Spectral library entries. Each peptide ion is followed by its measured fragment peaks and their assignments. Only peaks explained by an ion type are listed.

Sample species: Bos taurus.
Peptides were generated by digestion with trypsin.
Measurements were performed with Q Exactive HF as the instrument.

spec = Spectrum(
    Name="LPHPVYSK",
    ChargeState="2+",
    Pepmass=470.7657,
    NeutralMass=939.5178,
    peaks=[(70.066, 468, "imm. P"), (72.081, 799, "imm. V"), (84.081, 261, "imm. K-NH3"), (86.097, 806, "imm. L/I"), (110.072, 726, "imm. H"), (129.102, 467, "y1-H2O+"), (130.086, 177, "y1-NH3+"), (136.076, 176, "imm. Y"), (147.113, 447, "y1+"), (183.150, 161, "a2+"), (197.129, 105, "internal PV"), (211.144, 142, "b2+"), (234.146, 103, "y2+"), (235.119, 470, "internal PH"), (297.167, 71, "y5++"), (330.191, 88, "b3-H2O+"), (348.202, 120, "b3+"), (356.693, 171, "y6-H2O++"), (365.698, 999, "y6++"), (397.207, 215, "y3+"), (414.223, 380, "y7++"), (496.276, 80, "y4+"), (575.317, 57, "y5-H2O+"), (593.328, 833, "y5+"), (712.374, 212, "y6-H2O+"), (730.384, 100, "y6+")]
)
P(correct): 99%

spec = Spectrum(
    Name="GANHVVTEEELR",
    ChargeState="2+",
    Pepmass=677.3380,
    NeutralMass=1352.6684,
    peaks=[(110.072, 262, "imm. H"), (175.118, 174, "y1+"), (209.140, 44, "internal HV-CO"), (224.114, 41, "internal NH-CO"), (237.135, 83, "internal HV"), (252.109, 58, "internal NH"), (288.204, 228, "y2+"), (352.173, 318, "a4+"), (380.166, 299, "b4+"), (417.245, 54, "y3+"), (451.240, 266, "a5+"), (462.208, 92, "b5-NH3+"), (479.234, 382, "b5+"), (556.290, 144, "y9++"), (578.300, 132, "b6+"), (668.329, 132, "parent-H2O++"), (668.830, 279, "parent-NH3++"), (675.335, 70, "y5+"), (776.380, 340, "y6+"), (875.446, 999, "y7+"), (974.514, 482, "y8+")]
)
P(correct): 99%

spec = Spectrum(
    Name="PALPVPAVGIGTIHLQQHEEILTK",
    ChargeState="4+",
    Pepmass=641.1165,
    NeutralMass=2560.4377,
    peaks=[(197.128, 199, "internal PV"), (211.144, 106, "internal LP"), (248.159, 190, "y2+"), (268.166, 178, "internal VPA"), (282.181, 590, "b3+"), (325.187, 120, "internal PAVG"), (361.244, 161, "y3+"), (365.219, 140, "internal PVPA"), (379.235, 175, "b4+"), (474.330, 91, "y4+"), (478.301, 698, "b5+"), (549.629, 88, "y14+++"), (603.370, 80, "y5+"), (618.396, 93, "a7+"), (639.354, 99, "y17+++"), (646.393, 545, "b7+"), (688.368, 256, "y11++"), (695.386, 565, "y19+++"), (732.418, 88, "y6+"), (744.909, 107, "y12++"), (795.435, 90, "y13++"), (802.484, 260, "b9+"), (814.939, 79, "y14-H2O++"), (823.945, 805, "y14++"), (880.488, 230, "y15++"), (900.001, 122, "y16-H2O++"), (900.488, 106, "y16-NH3++"), (908.998, 999, "y16++"), (958.531, 350, "y17++"), (994.052, 169, "y18++"), (997.526, 87, "y8+"), (1042.577, 501, "y19++"), (1125.588, 158, "y9+"), (1238.674, 108, "y10+"), (1375.723, 114, "y11+")]
)
P(correct): 99%

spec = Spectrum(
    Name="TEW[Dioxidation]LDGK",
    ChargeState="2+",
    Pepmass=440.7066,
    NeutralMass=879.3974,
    peaks=[(74.061, 918, "a1+"), (84.045, 235, "imm. E-H2O"), (84.081, 171, "imm. K-NH3"), (86.097, 366, "imm. L/I"), (102.055, 107, "imm. E"), (129.103, 310, "y1-H2O+"), (147.114, 157, "y1+"), (186.125, 106, "y2-H2O+"), (203.103, 999, "a2+"), (204.135, 814, "y2+"), (213.087, 235, "b2-H2O+"), (231.099, 447, "b2+"), (301.150, 83, "y3-H2O+"), (319.162, 456, "y3+"), (432.246, 232, "y4+"), (449.166, 77, "b3+"), (633.290, 194, "y5-NH3+"), (650.313, 407, "y5+"), (779.359, 145, "y6+")]
)
P(correct): 90%